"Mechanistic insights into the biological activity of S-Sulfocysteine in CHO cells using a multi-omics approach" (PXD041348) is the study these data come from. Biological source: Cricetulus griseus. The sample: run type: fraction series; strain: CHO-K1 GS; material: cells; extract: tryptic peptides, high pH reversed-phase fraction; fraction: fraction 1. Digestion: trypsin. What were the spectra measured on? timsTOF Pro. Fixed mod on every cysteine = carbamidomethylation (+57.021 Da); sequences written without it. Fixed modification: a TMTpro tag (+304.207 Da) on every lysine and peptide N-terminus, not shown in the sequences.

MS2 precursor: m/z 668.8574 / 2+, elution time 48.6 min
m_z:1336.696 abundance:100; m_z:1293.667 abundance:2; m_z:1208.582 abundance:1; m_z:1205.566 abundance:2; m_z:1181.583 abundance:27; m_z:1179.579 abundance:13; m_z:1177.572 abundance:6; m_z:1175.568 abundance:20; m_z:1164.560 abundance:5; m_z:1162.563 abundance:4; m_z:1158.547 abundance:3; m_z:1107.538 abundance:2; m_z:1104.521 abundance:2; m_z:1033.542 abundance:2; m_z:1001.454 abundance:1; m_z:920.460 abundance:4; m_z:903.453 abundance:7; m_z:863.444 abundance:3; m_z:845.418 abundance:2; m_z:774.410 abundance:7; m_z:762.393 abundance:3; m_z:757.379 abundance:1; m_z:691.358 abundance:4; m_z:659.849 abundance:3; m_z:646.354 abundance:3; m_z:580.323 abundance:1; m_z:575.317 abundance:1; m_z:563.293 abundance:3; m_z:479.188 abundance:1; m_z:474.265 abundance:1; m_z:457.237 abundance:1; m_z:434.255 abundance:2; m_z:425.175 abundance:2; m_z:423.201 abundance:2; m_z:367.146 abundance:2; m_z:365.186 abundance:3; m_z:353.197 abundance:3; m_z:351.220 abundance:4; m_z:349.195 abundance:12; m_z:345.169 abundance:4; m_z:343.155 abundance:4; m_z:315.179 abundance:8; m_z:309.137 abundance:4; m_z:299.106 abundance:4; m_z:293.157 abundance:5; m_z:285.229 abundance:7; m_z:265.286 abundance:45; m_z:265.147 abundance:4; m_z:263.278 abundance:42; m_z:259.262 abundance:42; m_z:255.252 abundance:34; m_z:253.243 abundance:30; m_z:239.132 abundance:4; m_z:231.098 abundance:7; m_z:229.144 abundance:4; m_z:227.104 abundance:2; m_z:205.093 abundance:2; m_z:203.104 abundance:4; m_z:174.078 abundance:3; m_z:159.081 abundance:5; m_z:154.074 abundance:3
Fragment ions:
| m/z | ion |
|---|---|
| 474.265 | y4 |
| 575.317 | y5 +T |
| 646.354 | y6 +A |
| 774.410 | y7 +Q |
| 903.453 | y8 +E |
| 434.255 | b1 +E |
| 563.293 | b2 +E |
| 691.358 | b3 +Q |
| 762.393 | b4 +A |
| 863.444 | b5 +T |
| 920.460 | b6 +G |
| 1033.542 | b7 +L |
| 457.237 | y4-17 |
| 757.379 | y7-17 |
| 845.418 | b5-18 |
| 659.849 | precursor-18^2+ |
| 1336.696 | precursor |
Top candidate: EEQATGLER - 90%
Calculated mass: 1335.6955 Da
Matched intensity: 28%
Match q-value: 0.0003
Organism: Cricetulus griseus
Precursor neutral mass: 1335.700 Da
Specificity: one end was not made by the enzyme
Residues whose order the peaks leave open: E8-R9